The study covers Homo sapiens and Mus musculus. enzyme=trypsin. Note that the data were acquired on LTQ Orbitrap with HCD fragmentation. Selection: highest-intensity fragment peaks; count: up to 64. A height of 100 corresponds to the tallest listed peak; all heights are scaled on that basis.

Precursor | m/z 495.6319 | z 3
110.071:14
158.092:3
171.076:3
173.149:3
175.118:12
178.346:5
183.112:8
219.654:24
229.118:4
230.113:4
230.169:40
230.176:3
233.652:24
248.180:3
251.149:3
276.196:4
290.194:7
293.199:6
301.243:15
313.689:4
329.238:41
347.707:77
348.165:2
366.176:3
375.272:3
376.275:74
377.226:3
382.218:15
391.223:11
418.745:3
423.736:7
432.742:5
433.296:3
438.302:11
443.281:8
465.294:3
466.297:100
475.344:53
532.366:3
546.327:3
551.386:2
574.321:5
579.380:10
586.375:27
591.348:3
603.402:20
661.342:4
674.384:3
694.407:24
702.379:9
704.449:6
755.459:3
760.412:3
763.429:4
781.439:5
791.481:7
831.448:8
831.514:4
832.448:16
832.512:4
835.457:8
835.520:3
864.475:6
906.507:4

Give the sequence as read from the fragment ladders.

Neutral precursor mass: 1483.874 Da, from m/z 495.6319 at charge 3+.

y series | from C-terminus | start H2O + H+ (19.018):
y1 376.275: +357.257 = K(+229.16)
y2 475.344: +99.069 = V
y3 603.402: +128.058 = Q
y4 704.449: +101.047 = T
y5 791.481: +87.032 = S
y6 906.507: +115.026 = D
Whole peptide (MH+) minus the last y ion: 578.37 = a gap (residues unknown)

b series, N-terminal end first, starting from the mass of a proton (1.007):
b1 329.238: +328.231 = V with the terminal +229.16
b2 466.297: +137.059 = H
b3 579.380: +113.083 = L/I
b4 694.407: +115.027 = D
b5 781.439: +87.032 = S

So the match is [+229.1629]-VHLDSTQVK[+229.1629], and its mass works out to 1483.876 Da. The mass differences alone cannot distinguish L from I.

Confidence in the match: very high, 99%
Annotation: 376.275 [y1]; 475.344 [y2]; 603.402 [y3]; 704.449 [y4]; 791.481 [y5]; 906.507 [y6]; 329.238 [b1]; 466.297 [b2]; 233.652 [b2^2]; 579.380 [b3]; 290.194 [b3^2]; 694.407 [b4]; 347.707 [b4^2]; 781.439 [b5]; 391.223 [b5^2]; 586.375 [y3-NH3]; 763.429 [b5-H2O]; 382.218 [b5-H2O^2]; 864.475 [b6-H2O]; 432.742 [b6-H2O^2]; 301.243 [a1]; 438.302 [a2]; 551.386 [a3]; 229.118 [internal LD]; 230.113 [internal TQ]; 251.149 [internal HL]; 366.176 [internal HLD]; 110.071 [imm(H)]; 230.169 [cleaved tag]